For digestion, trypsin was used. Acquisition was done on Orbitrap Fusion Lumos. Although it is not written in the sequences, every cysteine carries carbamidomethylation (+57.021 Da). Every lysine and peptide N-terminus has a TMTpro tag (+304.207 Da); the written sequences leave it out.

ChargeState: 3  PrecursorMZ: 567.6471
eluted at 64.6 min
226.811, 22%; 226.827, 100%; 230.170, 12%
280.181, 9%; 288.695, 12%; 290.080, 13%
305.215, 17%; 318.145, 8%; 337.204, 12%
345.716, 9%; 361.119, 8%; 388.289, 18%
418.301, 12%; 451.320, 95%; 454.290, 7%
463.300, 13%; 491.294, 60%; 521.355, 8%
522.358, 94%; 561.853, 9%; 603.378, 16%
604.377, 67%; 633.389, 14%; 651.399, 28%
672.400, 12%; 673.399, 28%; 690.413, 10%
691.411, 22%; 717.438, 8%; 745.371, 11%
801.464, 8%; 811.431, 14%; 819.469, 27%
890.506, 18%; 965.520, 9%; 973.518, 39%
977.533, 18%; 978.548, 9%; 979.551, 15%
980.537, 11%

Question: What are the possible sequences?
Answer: WLSQACEAK
Match confidence: firm, 99%

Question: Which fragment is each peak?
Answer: 290.080 = internal-CE, 305.215 = cleaved tag, 361.119 = internal-ACE, 451.320 = y1, 463.300 = a1, 491.294 = b1, 522.358 = y2, 604.377 = b2, 633.389 = y3-H2O, 651.399 = y3, 673.399 = b3-H2O, 691.411 = b3, 801.464 = b4-H2O, 811.431 = y4, 819.469 = b4, 890.506 = b5

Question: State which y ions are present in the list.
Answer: y1, y2, y3 and y4.

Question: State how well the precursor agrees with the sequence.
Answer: Error -1.1 ppm vs. calculated m/z 567.6477.